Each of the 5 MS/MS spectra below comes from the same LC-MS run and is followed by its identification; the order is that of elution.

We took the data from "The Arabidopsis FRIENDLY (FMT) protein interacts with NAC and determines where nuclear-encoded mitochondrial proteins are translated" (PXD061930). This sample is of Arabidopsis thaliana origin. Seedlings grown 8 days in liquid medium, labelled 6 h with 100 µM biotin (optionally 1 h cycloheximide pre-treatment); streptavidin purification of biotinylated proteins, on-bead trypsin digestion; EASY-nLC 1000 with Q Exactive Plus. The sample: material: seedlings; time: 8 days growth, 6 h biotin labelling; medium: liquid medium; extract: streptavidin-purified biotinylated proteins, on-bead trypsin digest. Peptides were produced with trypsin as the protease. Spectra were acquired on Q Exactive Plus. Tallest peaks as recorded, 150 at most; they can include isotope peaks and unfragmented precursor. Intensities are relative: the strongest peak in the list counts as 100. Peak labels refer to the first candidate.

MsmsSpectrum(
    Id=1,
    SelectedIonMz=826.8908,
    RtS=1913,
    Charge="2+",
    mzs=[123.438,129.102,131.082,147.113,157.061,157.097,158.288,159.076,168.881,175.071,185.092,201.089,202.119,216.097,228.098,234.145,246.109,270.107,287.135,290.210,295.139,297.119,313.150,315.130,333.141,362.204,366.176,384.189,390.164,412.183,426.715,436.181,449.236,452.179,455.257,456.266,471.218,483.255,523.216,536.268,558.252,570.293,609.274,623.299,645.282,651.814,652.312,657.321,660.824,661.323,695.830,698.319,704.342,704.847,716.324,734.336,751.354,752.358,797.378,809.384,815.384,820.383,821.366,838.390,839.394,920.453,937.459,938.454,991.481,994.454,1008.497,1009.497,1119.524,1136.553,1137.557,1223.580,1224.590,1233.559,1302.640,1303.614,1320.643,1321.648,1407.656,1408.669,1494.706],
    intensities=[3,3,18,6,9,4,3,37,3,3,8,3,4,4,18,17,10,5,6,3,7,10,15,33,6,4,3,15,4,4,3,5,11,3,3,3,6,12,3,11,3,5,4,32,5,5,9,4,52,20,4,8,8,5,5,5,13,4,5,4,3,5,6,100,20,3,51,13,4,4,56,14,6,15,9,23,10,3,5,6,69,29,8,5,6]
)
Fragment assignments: 838.390 y8+, 1320.643 y13+, 1008.497 y10+, 660.824 y13++, 937.459 y9+, 159.076 b2+, 315.130 b4-H2O+, 623.299 y6+, 1321.648 y13+ isotope, 1223.580 y12+, 661.323 y13++ isotope, 839.394 y8+ isotope, 228.098 b3-H2O+, 131.082 a2+, 234.145 y2+, 313.150 internal PSQ, 1136.553 y11+, 384.189 internal PSQA, 1009.497 y10+ isotope, 938.454 y9+ isotope, 751.354 y7+, 483.255 internal PSQAV, 536.268 y5+, 449.236 y4+, 246.109 b3+, 1224.590 y12+ isotope, 157.061 internal SS-H2O, 652.312 y13-NH3++, 1137.557 y11+ isotope, 704.342 y14++, 185.092 internal SP, 295.139 internal PSQ-H2O, 147.113 y1+, 1494.706 y15+, 1303.614 y13-NH3+, 1119.524 y11-NH3+, 333.141 b4+, 287.135 internal SQA, 821.366 y8-NH3+, 734.336 y7-NH3+, 716.324 b8+, 704.847 y14++ isotope, 797.378 b9-H2O+, 645.282 b7+, 820.383 y8-H2O+, 651.814 y13-H2O++, 1302.640 y13-H2O+, 362.204 y3+, 752.358 y7+ isotope, 412.183 b5-H2O+, 157.097 internal SP-CO, 216.097 internal SQ, 390.164 internal SQSS, 695.830 y14-NH3++, 815.384 b9+, 175.071 internal SS, 129.102 y1-H2O+
Best hit: SASSPSQAVSQSSSQSK, high, 99%
Formula: C64H109N21O30; Calculated monoisotopic mass: 1651.7649 Da; Intensity explained: 88%; Observed mass: 1651.767 Da; Order taken from the database: S1-A2

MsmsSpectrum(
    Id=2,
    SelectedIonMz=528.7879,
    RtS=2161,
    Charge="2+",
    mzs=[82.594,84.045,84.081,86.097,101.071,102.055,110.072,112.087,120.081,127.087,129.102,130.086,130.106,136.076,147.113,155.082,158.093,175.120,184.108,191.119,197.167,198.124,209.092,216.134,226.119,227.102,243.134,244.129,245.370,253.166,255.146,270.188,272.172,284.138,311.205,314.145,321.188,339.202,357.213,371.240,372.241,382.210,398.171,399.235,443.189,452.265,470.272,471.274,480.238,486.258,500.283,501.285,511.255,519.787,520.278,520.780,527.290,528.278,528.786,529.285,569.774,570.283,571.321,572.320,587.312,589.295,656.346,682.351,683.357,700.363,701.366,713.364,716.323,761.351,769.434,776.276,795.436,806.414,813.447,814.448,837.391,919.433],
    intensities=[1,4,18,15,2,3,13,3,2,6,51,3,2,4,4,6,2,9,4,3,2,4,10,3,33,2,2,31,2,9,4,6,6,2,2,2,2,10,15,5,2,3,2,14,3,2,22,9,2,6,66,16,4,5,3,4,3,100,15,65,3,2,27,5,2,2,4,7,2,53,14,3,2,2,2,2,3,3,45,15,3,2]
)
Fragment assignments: 700.363 y6+, 813.447 y7+, 226.119 b2-H2O+, 244.129 b2+, 571.321 y5+, 470.272 y4+, 84.081 Imm-K-NH3, 86.097 Imm-L/I, 528.786 precursor++, 357.213 b3+, 814.448 y7+ isotope, 701.366 y6+ isotope, 339.202 b3-H2O+, 175.120 y1+, 471.274 y4+ isotope, 682.351 y6-H2O+, 486.258 b4+, 272.172 y2+, 519.787 precursor-H2O++, 572.320 y5+ isotope, 255.146 y2-NH3+, 84.045 Imm-E-H2O, 520.278 precursor-NH3++, 102.055 Imm-E, 112.087 Imm-R-NH3, 216.134 a2+, 795.436 y7-H2O+, 452.265 y4-H2O+, 683.357 y6-H2O+ isotope, 570.283 b5-NH3+, 227.102 b2-NH3+, 243.134 internal IE, 158.093 y1-NH3+
Best hit: DKIETPTPR, high, 99%
Formula: C45H77N13O16; Calculated monoisotopic mass: 1055.5611 Da; Intensity explained: 46%; Observed mass: 1055.561 Da; Order taken from the database: D1-K2, P6-T7

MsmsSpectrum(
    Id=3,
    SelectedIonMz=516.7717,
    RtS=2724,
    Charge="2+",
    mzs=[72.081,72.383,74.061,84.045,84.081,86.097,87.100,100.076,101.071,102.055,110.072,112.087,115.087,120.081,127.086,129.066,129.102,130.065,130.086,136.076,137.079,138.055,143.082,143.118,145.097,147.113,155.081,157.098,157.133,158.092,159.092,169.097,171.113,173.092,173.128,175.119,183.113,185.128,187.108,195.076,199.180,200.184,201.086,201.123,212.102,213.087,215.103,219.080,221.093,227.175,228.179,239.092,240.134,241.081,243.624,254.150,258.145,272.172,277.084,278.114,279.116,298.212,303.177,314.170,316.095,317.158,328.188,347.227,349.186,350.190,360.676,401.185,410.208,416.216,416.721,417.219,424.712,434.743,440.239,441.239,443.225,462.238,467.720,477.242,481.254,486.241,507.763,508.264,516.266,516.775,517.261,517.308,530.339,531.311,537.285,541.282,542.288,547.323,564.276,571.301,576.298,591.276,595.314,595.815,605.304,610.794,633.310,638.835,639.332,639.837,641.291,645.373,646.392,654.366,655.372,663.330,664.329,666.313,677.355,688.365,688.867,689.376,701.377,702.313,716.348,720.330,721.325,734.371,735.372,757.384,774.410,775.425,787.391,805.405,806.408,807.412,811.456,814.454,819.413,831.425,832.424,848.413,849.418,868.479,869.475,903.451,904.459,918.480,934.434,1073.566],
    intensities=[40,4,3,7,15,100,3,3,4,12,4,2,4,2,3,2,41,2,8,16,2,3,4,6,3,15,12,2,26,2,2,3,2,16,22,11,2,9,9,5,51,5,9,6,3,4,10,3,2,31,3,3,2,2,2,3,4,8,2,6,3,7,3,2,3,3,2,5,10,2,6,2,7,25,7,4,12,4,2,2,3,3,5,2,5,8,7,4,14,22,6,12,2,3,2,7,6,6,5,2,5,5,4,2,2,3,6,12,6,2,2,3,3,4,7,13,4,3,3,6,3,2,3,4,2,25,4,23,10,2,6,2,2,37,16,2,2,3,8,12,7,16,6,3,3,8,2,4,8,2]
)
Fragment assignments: 86.097 Imm-L/I, 129.102 y1-H2O+, 157.133 a2+, 720.330 y5+, 516.775 precursor++, 848.413 y6+, 84.081 Imm-K-NH3, 147.113 y1+, 102.055 Imm-E, 424.712 y6++, 185.128 b2+, 130.086 y1-NH3+, 84.045 Imm-E-H2O, 507.763 precursor-H2O++, 849.418 y6+ isotope, 481.254 y7++, 591.276 y4+, 508.264 precursor-H2O++ isotope, 702.313 y5-H2O+, 258.145 y2-H2O+, 87.100 Imm-L/I isotope, 462.238 y3+, 757.384 b6+, 159.092 Imm-W, 571.301 b5+
Best hit: ALKEEWEK, high, 99%
Formula: C47H73N11O15; Calculated monoisotopic mass: 1031.5288 Da; Intensity explained: 31%; Observed mass: 1031.529 Da; Order taken from the database: none
Probably mixed in: VDVSFHSSR, 2+, precursor 517.26. Ions: 175.119 y1+, 215.103 b2+, 314.170 b3+, 349.186 y3+, 486.241 y4+, 633.310 y5+, 819.413 y7+, 934.434 y8+

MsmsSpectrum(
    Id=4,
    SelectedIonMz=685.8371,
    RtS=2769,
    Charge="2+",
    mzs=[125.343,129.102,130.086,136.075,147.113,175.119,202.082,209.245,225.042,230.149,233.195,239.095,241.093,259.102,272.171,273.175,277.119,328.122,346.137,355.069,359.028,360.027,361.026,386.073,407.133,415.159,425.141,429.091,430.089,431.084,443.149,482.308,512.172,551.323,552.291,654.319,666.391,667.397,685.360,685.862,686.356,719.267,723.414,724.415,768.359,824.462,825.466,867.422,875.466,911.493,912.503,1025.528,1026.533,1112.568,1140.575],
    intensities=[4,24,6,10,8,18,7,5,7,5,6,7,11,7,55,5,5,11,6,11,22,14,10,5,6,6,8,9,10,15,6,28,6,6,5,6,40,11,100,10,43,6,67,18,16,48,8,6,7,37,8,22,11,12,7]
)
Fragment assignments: 723.414 y7+, 272.171 y2+, 824.462 y8+, 666.391 y6+, 911.493 y9+, 482.308 y4+, 1025.528 y10+, 724.415 y7+ isotope, 175.119 y1+, 1112.568 y11+, 1026.533 y10+ isotope, 241.093 b4-H2O+, 667.397 y6+ isotope, 328.122 b5-H2O+, 912.503 y9+ isotope, 825.466 y8+ isotope, 259.102 b4+, 202.082 b3+, 346.137 b5+, 443.149 b6-NH3+, 273.175 y2+ isotope
Best hit: GGSGSNSTGPSPLPR, high, 99%
Formula: C55H91N19O22; Calculated monoisotopic mass: 1369.6586 Da; Intensity explained: 51%; Observed mass: 1369.660 Da; Order taken from the database: G1-S3, P10-S11, P12-L13

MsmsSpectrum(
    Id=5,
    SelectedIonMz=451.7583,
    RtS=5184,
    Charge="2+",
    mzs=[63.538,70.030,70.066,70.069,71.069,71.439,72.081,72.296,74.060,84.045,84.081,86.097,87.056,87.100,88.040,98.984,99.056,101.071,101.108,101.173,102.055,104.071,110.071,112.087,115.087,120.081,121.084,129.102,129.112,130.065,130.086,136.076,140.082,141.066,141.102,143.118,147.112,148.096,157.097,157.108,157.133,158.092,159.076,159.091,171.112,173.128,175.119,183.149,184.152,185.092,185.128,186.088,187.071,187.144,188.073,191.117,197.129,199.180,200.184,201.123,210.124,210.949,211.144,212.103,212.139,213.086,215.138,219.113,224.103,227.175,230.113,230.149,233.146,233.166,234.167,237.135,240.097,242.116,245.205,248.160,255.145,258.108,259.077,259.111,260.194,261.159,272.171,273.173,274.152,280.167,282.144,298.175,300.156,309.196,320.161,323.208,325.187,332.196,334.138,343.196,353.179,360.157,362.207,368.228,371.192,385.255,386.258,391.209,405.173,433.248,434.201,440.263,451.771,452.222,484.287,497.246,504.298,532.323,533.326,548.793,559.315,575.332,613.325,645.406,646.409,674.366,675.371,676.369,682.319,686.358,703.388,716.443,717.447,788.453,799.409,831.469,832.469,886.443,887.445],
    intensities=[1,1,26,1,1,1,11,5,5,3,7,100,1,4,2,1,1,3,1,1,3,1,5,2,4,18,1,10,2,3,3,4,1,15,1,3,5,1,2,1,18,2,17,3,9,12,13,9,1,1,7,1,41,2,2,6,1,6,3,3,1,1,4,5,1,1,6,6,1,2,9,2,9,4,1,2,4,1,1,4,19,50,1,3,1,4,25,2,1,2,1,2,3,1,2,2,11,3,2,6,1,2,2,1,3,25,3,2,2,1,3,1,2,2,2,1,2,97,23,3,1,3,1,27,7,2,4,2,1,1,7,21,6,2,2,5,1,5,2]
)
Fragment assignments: 86.097 Imm-L/I, 532.323 y4+, 258.108 b3+, 187.071 b2+, 645.406 y5+, 70.066 Imm-P, 385.255 y3+, 272.171 y2+, 533.326 y4+ isotope, 716.443 y6+, 255.145 y2-NH3+, 120.081 Imm-F, 157.133 internal AL-CO, 159.076 a2+, 175.119 y1+, 230.113 a3+, 183.149 internal IP-CO, 185.128 internal AL, 646.409 y5+ isotope, 343.196 a4+, 717.447 y6+ isotope, 831.469 y7+, 240.097 b3-H2O+, 261.159 internal LF, 87.100 Imm-L/I isotope, 233.166 internal LF-CO, 211.144 internal IP, 259.111 b3+ isotope, 386.258 y3+ isotope, 300.156 internal DAL, 371.192 b4+, 332.196 internal ALF, 112.087 Imm-R-NH3, 323.208 y5++, 273.173 y2+ isotope, 158.092 y1-NH3+, 88.040 Imm-D, 188.073 b2+ isotope, 129.112 Imm-R, 832.469 y7+ isotope, 121.084 Imm-F isotope, 353.179 b4-H2O+, 157.108 y1-H2O+, 184.152 internal IP-CO isotope, 71.069 Imm-P isotope, 234.167 internal LF-CO isotope, 368.228 y3-NH3+
Best hit: ADALFIPR, high, 99%
Formula: C42H67N11O11; Calculated monoisotopic mass: 901.5022 Da; Intensity explained: 69%; Observed mass: 901.502 Da; Order taken from the database: none
Probably mixed in: LGSPLSWEHVTK, 3+, precursor 451.91. Ions: 147.112 y1+, 171.112 b2+, 248.160 y2+, 484.287 y4+, 613.325 y5+, 799.409 y6+, 886.443 y7+